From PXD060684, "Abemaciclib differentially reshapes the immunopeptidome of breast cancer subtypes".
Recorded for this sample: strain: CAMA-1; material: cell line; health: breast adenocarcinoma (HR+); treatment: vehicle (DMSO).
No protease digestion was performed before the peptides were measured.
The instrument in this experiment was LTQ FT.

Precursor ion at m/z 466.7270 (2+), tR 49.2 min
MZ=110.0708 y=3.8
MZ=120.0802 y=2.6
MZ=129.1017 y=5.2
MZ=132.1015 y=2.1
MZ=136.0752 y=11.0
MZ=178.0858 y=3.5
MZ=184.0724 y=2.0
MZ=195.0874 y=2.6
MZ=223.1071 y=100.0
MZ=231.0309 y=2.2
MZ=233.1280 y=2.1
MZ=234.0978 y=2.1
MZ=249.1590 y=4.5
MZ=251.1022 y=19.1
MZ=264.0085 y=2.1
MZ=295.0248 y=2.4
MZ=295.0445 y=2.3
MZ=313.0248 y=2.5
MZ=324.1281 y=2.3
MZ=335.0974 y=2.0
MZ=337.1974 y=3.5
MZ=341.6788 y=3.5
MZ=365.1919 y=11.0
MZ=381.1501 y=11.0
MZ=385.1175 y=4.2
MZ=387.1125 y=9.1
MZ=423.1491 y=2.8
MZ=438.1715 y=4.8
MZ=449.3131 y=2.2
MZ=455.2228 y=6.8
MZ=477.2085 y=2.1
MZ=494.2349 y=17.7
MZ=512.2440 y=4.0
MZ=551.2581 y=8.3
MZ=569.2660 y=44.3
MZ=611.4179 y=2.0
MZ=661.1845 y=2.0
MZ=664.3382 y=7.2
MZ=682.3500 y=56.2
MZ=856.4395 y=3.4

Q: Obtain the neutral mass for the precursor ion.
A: (m/z − 1.00728) × 2 = 931.439 Da.

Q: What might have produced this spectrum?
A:
1) SYIGGHEGL (confidence 0.99)

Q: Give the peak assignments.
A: a2 = 223.11, y7 = 682.35, y6 = 569.27, b2 = 251.10, y5-H2O = 494.23, int(GGHE) = 381.15, int(IGGH) = 365.19, Imm-Y = 136.08, y6-H2O = 551.26, y7-H2O = 664.34, y4 = 455.22, y5 = 512.24, Imm-H = 110.07, y7 2+ = 341.68, int(GH) = 195.09, int(GHE) = 324.13, y1 = 132.10

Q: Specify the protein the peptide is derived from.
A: Chromodomain-helicase-DNA-binding protein 1 (CHD1, O14646), residues 471 to 479.

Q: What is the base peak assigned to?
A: The peak at m/z 223.1071 comes from a2, that is, the first 2 residues (SY), charge 1+, minus CO.

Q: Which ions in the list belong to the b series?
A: b2.